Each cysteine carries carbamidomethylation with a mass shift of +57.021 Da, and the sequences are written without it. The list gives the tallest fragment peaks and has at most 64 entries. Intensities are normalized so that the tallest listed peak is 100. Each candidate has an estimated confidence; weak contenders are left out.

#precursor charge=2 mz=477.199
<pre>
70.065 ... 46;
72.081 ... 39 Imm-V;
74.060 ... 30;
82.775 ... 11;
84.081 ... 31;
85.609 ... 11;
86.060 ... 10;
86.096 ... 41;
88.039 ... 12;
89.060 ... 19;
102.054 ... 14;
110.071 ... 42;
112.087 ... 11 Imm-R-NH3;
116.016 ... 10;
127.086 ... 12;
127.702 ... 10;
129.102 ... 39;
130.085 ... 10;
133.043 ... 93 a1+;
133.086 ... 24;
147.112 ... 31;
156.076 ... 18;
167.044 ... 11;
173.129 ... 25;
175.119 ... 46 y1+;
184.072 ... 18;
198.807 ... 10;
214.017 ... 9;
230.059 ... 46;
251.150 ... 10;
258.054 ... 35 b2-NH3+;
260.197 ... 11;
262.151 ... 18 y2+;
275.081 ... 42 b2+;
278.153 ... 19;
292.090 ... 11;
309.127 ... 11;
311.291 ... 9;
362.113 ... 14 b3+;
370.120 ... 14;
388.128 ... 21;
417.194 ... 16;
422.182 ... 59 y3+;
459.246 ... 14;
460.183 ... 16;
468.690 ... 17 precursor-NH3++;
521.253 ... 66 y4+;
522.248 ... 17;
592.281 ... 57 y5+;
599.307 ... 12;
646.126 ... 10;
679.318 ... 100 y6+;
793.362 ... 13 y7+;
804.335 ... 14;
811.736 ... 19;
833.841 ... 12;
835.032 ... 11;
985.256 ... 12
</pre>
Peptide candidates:
  CNSAVCSR, probability 99%
PTMs: only the fixed ones
Matched intensity: 43%
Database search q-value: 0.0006
Neutral mass: 952.383 Da
Order taken from the database: none

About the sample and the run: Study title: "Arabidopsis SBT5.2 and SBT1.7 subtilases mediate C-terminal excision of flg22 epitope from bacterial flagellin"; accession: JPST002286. The digest was prepared with trypsin. Note that the data were acquired on Q Exactive with HCD fragmentation.